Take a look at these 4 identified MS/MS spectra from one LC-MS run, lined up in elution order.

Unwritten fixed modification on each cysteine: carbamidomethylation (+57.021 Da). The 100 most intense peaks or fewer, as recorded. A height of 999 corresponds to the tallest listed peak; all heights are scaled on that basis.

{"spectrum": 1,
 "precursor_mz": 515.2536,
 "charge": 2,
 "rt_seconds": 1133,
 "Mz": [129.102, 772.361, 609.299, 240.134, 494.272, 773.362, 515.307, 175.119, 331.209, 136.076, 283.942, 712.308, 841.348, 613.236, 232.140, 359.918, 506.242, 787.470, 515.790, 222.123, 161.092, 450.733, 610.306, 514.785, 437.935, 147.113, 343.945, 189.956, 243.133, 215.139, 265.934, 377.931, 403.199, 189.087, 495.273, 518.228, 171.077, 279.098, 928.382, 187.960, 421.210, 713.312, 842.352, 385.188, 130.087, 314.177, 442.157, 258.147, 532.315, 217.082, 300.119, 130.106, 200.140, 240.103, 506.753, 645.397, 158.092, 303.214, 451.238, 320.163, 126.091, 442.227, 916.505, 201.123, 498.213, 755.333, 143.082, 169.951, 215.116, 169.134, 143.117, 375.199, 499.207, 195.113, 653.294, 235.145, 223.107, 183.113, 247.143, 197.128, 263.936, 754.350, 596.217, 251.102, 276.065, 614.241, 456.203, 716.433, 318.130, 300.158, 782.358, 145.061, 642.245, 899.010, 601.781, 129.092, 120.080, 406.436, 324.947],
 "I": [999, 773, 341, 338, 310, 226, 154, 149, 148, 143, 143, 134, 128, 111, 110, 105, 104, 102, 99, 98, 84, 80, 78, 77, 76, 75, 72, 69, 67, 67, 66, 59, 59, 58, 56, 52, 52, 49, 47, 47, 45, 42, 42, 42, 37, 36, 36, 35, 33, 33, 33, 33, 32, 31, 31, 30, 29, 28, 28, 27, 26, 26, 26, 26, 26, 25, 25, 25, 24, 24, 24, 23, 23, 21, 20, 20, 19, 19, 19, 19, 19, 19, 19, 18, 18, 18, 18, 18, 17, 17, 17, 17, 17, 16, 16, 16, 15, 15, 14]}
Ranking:
  EKYDYVGR	near certain, 99%
Calculated monoisotopic mass: 1028.4927 Da
Backbone bonds with an ion: 7 of 7
Ion assignments: [(175.119, "y1"), (232.140, "y2"), (331.209, "y3"), (494.272, "y4"), (609.299, "y5"), (772.361, "y6"), (450.733, "y7++"), (258.147, "b2"), (421.210, "b3"), (158.092, "y1-NH3"), (215.116, "y2-NH3"), (754.350, "y6-H2O"), (755.333, "y6-NH3"), (240.134, "b2-H2O"), (403.199, "b3-H2O"), (518.228, "b4-H2O"), (506.242, "parent-H2O++"), (251.102, "internal YD-CO"), (279.098, "internal YD"), (136.076, "imm(Y)"), (451.238, "y7++ isotope"), (495.273, "y4 isotope"), (610.306, "y5 isotope"), (773.362, "y6 isotope")]
Probable second peptide in the scan: LEAALGEAKK (2+), giving y1 147.113, b2 243.133, y6 645.397, y7 716.433, y8 787.470, y9 916.505

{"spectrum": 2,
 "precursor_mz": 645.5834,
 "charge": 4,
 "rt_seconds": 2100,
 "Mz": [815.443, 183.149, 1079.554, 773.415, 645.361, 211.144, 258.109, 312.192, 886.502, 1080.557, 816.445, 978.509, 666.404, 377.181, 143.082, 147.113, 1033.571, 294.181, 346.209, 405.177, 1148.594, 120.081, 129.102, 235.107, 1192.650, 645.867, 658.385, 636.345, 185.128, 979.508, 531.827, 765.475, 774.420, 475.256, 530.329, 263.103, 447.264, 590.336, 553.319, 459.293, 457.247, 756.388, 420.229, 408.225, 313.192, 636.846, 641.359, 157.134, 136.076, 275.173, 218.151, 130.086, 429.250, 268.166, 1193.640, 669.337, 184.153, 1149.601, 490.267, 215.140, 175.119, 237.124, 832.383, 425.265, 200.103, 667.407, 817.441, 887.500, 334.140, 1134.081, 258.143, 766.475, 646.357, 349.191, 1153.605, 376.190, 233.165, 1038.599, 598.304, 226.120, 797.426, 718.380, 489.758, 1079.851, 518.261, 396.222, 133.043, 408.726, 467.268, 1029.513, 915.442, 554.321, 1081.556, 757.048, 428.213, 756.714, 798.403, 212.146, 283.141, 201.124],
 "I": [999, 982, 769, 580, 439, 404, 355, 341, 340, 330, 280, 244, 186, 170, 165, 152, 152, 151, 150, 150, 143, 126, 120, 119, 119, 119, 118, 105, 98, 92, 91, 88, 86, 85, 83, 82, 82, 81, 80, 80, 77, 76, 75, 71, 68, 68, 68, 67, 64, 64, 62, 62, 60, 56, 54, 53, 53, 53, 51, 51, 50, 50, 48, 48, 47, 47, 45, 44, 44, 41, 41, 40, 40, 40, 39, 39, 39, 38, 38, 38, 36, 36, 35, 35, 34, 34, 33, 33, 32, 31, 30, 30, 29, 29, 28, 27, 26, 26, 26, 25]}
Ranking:
  LAQPDSLSKEEEVDCLVLQLHR	very likely, 90%
Calculated monoisotopic mass: 2578.3061 Da
Backbone bonds with an ion: 9 of 21
Ion assignments: [(175.119, "y1"), (425.265, "y3"), (553.319, "y4"), (666.404, "y5"), (765.475, "y6"), (1038.599, "y8"), (1153.605, "y9"), (1134.081, "y19++"), (756.388, "y19+++"), (185.128, "b2"), (157.134, "a2"), (133.043, "imm(C(cam))"), (554.321, "y4 isotope"), (667.407, "y5 isotope"), (766.475, "y6 isotope")]

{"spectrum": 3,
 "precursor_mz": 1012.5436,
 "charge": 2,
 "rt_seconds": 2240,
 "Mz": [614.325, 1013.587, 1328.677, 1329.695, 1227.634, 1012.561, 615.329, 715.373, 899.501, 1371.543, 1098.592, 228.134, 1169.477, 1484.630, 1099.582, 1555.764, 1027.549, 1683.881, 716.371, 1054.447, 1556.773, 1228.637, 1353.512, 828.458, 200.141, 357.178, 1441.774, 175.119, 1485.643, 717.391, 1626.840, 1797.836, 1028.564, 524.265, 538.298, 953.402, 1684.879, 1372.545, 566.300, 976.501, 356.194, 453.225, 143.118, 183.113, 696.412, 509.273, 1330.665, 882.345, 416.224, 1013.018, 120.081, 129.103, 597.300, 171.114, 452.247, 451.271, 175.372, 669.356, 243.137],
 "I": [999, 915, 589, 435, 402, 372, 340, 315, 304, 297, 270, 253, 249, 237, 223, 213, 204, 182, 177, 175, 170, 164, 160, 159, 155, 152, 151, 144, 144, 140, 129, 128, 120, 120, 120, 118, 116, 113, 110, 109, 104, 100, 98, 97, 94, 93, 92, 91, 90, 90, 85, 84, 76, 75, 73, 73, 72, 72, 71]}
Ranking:
  GLGLGANLTEAQALTPTGPSR	near certain, 99%
Calculated monoisotopic mass: 2023.0698 Da
Backbone bonds with an ion: 15 of 20
Ion assignments: [(175.119, "y1"), (416.224, "y4"), (614.325, "y6"), (715.373, "y7"), (828.458, "y8"), (899.501, "y9"), (1027.549, "y10"), (1098.592, "y11"), (1227.634, "y12"), (1328.677, "y13"), (1441.774, "y14"), (1626.840, "y16"), (1683.881, "y17"), (171.114, "b2"), (228.134, "b3"), (696.412, "b8"), (597.300, "y6-NH3"), (451.271, "b6-H2O"), (566.300, "b7-NH3"), (143.118, "a2"), (200.141, "a3"), (356.194, "internal LGAN"), (357.178, "internal TPTG"), (615.329, "y6 isotope"), (716.371, "y7 isotope"), (1228.637, "y12 isotope"), (1684.879, "y17 isotope")]

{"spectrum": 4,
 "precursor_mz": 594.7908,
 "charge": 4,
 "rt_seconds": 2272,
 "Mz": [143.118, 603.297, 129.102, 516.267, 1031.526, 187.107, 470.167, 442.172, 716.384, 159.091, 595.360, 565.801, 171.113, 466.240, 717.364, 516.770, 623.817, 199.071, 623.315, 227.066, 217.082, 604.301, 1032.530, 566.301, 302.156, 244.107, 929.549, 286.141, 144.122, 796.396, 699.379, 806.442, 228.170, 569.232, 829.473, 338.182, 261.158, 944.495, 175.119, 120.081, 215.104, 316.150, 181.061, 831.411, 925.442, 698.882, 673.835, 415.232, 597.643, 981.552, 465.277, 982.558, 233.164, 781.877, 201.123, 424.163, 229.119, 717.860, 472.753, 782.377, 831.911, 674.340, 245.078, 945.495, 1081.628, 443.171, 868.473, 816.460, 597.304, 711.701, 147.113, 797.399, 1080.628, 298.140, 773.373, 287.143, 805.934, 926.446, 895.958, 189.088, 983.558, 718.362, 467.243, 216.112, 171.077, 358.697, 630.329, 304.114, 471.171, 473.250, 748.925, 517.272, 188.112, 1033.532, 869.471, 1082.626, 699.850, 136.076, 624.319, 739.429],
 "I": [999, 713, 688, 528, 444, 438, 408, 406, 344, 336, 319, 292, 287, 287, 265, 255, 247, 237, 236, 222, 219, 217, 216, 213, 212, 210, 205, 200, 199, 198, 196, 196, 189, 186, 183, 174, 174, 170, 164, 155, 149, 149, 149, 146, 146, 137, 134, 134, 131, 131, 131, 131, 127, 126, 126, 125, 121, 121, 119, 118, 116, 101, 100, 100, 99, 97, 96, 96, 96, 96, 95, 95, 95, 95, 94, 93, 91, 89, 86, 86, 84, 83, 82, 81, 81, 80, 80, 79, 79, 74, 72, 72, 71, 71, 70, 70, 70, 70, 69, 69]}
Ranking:
  EDGWVKVESTDVSDLLHQYR	near certain, 99%
Calculated monoisotopic mass: 2375.1394 Da
Backbone bonds with an ion: 17 of 19
Ion assignments: [(175.119, "y1"), (338.182, "y2"), (466.240, "y3"), (603.297, "y4"), (302.156, "y4++"), (716.384, "y5"), (358.697, "y5++"), (829.473, "y6"), (415.232, "y6++"), (944.495, "y7"), (472.753, "y7++"), (1031.526, "y8"), (516.267, "y8++"), (565.801, "y9++"), (623.315, "y10++"), (673.835, "y11++"), (717.364, "y12++"), (781.877, "y13++"), (831.411, "y14++"), (597.304, "y15+++"), (630.329, "y16+++"), (245.078, "b2"), (773.373, "y13-NH3++"), (227.066, "b2-H2O"), (470.167, "b4-H2O"), (569.232, "b5-H2O"), (796.396, "b7-H2O"), (925.442, "b8-H2O"), (217.082, "a2"), (171.077, "internal ST-H2O"), (187.107, "internal VS"), (189.088, "internal ST"), (201.123, "internal VE-CO"), (215.104, "internal DV"), (216.112, "internal GW-CO"), (228.170, "internal VK"), (229.119, "internal VE"), (244.107, "internal GW"), (298.140, "internal VES-H2O"), (304.114, "internal STD"), (316.150, "internal VES"), (136.076, "imm(Y)"), (159.091, "imm(W)"), (188.112, "internal VS isotope"), (467.243, "y3 isotope"), (471.171, "b4-H2O isotope"), (516.770, "y8++ isotope"), (517.272, "y8++ 2nd isotope"), (566.301, "y9++ isotope"), (597.643, "y15+++ isotope"), (604.301, "y4 isotope"), (623.817, "y10++ isotope"), (624.319, "y10++ 2nd isotope"), (674.340, "y11++ isotope"), (717.860, "y12++ isotope"), (718.362, "y12++ 2nd isotope"), (782.377, "y13++ isotope"), (797.399, "b7-H2O isotope"), (831.911, "y14++ isotope"), (926.446, "b8-H2O isotope"), (945.495, "y7 isotope"), (1032.530, "y8 isotope"), (1033.532, "y8 2nd isotope")]

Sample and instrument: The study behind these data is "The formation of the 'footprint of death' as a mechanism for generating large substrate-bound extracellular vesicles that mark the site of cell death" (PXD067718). Material from Homo sapiens was analysed. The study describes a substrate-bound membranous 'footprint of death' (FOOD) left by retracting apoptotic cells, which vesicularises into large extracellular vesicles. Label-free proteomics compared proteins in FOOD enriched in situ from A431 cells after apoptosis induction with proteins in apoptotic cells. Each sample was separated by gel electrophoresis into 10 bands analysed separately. The sample: strain: A431; treatment: BH3-mimetic cocktail (ABT-737 plus S63845); dose: 2.5 µM ABT-737, 0.5 µM S63845. The digestion used trypsin. For these measurements the instrument was Orbitrap Eclipse and fragmentation was done by HCD.